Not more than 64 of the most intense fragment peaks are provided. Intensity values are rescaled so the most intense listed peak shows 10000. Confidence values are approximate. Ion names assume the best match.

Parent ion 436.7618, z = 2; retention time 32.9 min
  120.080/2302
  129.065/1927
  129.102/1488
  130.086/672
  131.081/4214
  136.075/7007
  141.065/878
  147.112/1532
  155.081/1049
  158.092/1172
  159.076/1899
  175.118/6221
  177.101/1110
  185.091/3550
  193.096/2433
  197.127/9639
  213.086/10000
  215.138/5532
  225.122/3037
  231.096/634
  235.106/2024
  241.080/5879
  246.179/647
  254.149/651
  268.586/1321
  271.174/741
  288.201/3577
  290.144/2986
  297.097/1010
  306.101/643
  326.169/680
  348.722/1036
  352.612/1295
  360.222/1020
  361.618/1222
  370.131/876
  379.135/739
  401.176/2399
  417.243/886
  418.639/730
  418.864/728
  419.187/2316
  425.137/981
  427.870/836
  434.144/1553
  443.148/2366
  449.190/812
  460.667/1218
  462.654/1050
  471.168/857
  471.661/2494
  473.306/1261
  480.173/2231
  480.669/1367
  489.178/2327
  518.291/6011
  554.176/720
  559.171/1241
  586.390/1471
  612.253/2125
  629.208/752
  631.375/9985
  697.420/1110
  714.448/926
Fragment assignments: y1 = 147.112; y2 = 246.179; y3 = 360.222; y4 = 473.306; y5 = 586.390; y6 = 714.448; b2 = 159.076; y1-H2O = 129.102; y1-NH3 = 130.086; y6-NH3 = 697.420; b2-H2O = 141.065; a2 = 131.081
Putative peptide: SAQILNVK (0.90)
Elemental formula: C38H69N11O12 | Theoretical neutral mass: 871.5127 Da | Precursor error: -4.2 ppm | Share of listed intensity explained: 12% | Cleavages seen: 6 of 7 | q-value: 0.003 | From protein: Isoform 5 of LIM domain-binding protein 3 (Ldb3, Q9JKS4-5) | Residues: 319-326 | Protein's organism: Mus musculus | Measured neutral mass: 871.509 Da | Specificity: one end was not made by the enzyme | Order not fixed by the main ion series: S1-A2

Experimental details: Organism: Mus musculus. Proteins were cut into peptides with trypsin. The mass spectrometer used was Q Exactive HF, with HCD as the fragmentation method.